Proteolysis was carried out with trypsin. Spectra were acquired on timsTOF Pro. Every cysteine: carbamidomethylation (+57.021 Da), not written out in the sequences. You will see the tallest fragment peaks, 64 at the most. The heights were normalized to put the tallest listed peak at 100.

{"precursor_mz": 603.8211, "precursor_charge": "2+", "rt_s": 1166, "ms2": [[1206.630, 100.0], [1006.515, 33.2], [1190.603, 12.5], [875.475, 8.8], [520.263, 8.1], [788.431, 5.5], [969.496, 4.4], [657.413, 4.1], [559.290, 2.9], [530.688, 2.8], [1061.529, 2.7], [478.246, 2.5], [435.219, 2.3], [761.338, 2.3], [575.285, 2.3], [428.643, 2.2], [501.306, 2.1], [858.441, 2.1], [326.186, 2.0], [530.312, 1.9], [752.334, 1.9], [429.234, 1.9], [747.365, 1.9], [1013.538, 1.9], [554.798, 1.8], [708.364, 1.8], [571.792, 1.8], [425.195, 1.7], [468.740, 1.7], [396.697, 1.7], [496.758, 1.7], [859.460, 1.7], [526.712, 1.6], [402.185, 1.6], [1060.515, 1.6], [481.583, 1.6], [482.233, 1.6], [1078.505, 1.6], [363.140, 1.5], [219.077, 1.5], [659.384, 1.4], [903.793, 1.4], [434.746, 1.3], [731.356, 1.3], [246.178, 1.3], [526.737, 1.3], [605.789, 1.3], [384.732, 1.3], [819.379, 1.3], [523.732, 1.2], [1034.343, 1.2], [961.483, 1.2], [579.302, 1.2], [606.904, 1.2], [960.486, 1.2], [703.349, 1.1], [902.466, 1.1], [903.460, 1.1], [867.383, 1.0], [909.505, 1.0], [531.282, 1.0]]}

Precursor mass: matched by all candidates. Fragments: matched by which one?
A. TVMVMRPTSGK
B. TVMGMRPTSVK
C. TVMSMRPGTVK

TVMSMRPGTVK, candidate C. Count of matched b and y ions: 3 for A, 4 for B and 7 for C.

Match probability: 0.99
Labelled peaks: precursor (1206.630); y9 (1006.515); y8 (875.475); y7 (788.431); y6 (657.413); y5 (501.306); y8-NH3 (858.441); y8-H2O++ (429.234); b10 (1060.515); y2 (246.178)